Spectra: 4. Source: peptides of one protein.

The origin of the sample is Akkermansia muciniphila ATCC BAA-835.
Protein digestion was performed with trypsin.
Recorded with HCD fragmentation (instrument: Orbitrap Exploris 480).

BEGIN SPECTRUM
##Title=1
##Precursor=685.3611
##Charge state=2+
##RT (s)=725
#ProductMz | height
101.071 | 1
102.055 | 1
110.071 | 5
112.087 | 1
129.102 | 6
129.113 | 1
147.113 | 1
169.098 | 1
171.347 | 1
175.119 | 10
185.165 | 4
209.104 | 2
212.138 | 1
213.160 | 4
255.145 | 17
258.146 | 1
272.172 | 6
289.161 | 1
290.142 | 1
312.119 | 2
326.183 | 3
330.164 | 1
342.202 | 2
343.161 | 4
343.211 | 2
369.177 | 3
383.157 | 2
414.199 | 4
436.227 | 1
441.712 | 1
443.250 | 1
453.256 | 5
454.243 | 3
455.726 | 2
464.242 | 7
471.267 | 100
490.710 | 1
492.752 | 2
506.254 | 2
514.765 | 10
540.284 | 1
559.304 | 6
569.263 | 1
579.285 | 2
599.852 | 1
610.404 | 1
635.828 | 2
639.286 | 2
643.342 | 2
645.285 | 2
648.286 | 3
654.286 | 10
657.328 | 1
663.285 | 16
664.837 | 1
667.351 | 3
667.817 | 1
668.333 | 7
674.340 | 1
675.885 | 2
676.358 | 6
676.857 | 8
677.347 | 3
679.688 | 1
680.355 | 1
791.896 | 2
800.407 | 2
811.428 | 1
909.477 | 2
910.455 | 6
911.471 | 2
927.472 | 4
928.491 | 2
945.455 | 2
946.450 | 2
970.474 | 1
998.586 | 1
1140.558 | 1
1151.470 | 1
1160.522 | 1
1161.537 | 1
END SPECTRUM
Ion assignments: 175.119 y1, 289.161 y2, 559.304 y4, 927.472 y8, 464.242 y8^2+, 514.765 y9^2+, 579.285 y10^2+, 635.828 y11^2+, 213.160 b2, 342.202 b3, 443.250 b4, 910.455 y8-17, 455.726 y8-17^2+, 506.254 y9-17^2+, 185.165 a2, 676.358 precursor-18^2+, 369.177 internal-PGVD, 102.055 Imm-E, 112.087 Imm-R-17, 129.113 Imm-R, 676.857 precursor-18^2+ isotope
Call: VLETPGVDNRNR (0.99)

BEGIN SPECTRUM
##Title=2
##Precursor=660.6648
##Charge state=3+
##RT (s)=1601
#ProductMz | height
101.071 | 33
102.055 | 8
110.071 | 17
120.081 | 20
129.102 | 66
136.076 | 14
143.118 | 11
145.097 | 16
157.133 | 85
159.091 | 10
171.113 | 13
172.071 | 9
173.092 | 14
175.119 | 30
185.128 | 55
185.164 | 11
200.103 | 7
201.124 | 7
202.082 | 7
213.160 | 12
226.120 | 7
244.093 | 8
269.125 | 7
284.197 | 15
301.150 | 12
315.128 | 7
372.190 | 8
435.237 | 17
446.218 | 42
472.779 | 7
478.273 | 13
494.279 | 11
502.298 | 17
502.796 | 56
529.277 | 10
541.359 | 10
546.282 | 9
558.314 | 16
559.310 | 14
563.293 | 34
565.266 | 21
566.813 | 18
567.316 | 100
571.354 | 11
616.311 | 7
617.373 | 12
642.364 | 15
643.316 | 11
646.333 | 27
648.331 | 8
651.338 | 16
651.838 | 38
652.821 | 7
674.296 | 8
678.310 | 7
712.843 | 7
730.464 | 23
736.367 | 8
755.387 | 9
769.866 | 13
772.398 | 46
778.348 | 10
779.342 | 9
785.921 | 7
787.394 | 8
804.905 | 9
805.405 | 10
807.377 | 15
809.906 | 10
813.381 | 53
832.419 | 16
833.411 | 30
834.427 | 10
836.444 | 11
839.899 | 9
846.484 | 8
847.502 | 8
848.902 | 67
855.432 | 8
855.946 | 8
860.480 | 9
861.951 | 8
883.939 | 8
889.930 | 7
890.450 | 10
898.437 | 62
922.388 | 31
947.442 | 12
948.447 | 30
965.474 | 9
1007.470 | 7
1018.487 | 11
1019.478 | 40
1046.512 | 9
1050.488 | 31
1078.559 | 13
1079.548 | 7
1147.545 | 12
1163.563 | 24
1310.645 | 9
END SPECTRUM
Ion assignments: 175.119 y1, 435.237 y3, 563.293 y4, 922.388 y7, 1050.488 y8, 1163.563 y9, 1310.645 y10, 712.843 y11^2+, 769.866 y12^2+, 813.381 y13^2+, 848.902 y14^2+, 898.437 y15^2+, 185.128 b2, 284.197 b3, 651.838 b12^2+, 839.899 y14-18^2+, 889.930 y15-17^2+, 157.133 a2, 372.190 internal-VASN, 101.071 Imm-Q, 102.055 Imm-E, 120.081 Imm-F, 136.076 Imm-Y
Call: ALVASNNFLKDEDQPYR (0.99)

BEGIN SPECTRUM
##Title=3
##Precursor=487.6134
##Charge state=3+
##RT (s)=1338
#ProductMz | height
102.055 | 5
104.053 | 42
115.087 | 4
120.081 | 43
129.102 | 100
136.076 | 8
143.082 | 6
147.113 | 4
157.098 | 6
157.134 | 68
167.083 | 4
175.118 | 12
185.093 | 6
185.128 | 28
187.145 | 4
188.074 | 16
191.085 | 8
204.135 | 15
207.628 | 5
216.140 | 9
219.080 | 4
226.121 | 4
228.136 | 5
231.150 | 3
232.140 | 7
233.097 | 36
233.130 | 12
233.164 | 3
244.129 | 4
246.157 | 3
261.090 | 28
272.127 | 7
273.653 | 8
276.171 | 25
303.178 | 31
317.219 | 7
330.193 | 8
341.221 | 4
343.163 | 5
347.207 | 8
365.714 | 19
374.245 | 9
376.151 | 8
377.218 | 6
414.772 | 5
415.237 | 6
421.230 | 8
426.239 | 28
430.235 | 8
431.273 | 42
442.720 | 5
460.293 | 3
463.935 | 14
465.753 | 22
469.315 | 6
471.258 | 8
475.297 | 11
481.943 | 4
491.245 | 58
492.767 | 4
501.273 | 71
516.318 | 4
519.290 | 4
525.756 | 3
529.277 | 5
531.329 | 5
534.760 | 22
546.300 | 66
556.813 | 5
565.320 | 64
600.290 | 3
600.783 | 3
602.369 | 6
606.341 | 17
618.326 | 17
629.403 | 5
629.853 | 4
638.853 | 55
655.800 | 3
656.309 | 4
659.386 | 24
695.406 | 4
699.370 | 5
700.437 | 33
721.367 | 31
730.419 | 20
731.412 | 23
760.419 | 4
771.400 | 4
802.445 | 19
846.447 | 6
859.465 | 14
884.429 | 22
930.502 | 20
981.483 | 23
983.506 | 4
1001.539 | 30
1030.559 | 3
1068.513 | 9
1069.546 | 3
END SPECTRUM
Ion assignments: 175.118 y1, 232.140 y2, 303.178 y3, 431.273 y4, 216.140 y4^2+, 546.300 y5, 273.653 y5^2+, 659.386 y6, 330.193 y6^2+, 730.419 y7, 365.714 y7^2+, 859.465 y8, 430.235 y8^2+, 930.502 y9, 465.753 y9^2+, 1001.539 y10, 501.273 y10^2+, 565.320 y11^2+, 377.218 y11^3+, 638.853 y12^2+, 426.239 y12^3+, 463.935 y13^3+, 185.128 b2, 460.293 b4, 531.329 b5, 602.369 b6, 731.412 b7, 802.445 b8, 1030.559 b10, 207.628 y4-17^2+, 529.277 y5-17, 421.230 y8-18^2+, 556.813 y11-17^2+, 629.853 y12-18^2+, 606.341 b12-18^2+, 157.134 a2, 115.087 internal-AA-28, 143.082 internal-AA, 244.129 internal-DK, 272.127 internal-AAE, 276.171 internal-FK, 343.163 internal-AAEA, 347.207 internal-FKA, 102.055 Imm-E, 120.081 Imm-F
Call: ALFKAAEALDKAGR (0.99)
Probable co-eluting peptide: MEMSPYDMTKAR (3+, m/z 487.22): 246.157 y2, 261.090 b2, 475.297 y4, 721.367 y6, 884.429 y7, 981.483 y8, 1068.513 y9

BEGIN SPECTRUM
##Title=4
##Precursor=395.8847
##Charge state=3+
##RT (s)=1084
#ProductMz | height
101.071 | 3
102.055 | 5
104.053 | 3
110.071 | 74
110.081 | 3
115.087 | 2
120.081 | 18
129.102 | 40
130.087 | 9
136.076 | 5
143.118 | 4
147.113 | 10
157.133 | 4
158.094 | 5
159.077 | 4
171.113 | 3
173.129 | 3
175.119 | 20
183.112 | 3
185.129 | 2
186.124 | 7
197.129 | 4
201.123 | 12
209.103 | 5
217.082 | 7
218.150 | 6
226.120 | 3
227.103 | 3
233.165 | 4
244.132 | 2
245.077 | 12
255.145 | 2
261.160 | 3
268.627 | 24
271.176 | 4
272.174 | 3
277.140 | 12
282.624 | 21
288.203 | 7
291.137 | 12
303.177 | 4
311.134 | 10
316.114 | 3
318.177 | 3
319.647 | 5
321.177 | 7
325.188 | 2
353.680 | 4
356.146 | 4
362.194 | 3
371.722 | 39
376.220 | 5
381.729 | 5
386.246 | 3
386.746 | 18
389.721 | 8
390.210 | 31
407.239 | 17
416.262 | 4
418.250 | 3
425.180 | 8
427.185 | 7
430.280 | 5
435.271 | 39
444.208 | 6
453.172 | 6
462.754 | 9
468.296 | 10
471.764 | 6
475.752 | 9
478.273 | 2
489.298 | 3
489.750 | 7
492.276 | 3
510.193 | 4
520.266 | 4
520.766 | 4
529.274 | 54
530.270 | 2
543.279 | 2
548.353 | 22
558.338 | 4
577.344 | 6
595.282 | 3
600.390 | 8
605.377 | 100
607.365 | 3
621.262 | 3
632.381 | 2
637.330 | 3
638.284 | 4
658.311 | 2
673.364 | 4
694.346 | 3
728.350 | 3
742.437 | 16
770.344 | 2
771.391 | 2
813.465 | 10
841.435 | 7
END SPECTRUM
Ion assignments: 175.119 y1, 288.203 y2, 435.271 y3, 548.353 y4, 605.377 y5, 742.437 y6, 371.722 y6^2+, 813.465 y7, 407.239 y7^2+, 471.764 y8^2+, 529.274 y9^2+, 244.132 b2, 444.208 b4, 291.137 b5^2+, 638.284 b6, 319.647 b6^2+, 158.094 y1-17, 271.176 y2-17, 462.754 y8-18^2+, 520.266 y9-18^2+, 520.766 y9-17^2+, 226.120 b2-18, 227.103 b2-17, 356.146 b3-17, 427.185 b4-17, 282.624 b5-17^2+, 621.262 b6-17, 311.134 b6-17^2+, 390.210 precursor-17^3+, 143.118 internal-GL-28, 171.113 internal-GL, 209.103 internal-AH, 217.082 internal-DE-28, 233.165 internal-LF-28, 245.077 internal-DE, 261.160 internal-LF, 316.114 internal-DEA, 453.172 internal-DEAH, 102.055 Imm-E, 110.071 Imm-H, 120.081 Imm-F
Call: KDEAHGLFLR (0.99)

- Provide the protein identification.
  Tetratricopeptide TPR_2 repeat protein (Amuc_1240, B2URI0).

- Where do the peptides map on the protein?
  KDEAHGLFLR (92-101), VLETPGVDNRNR (213-224), ALVASNNFLKDEDQPYR (657-673), ALFKAAEALDKAGR (752-765).

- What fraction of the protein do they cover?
  Residue count: 53 covered of 795 total (7%).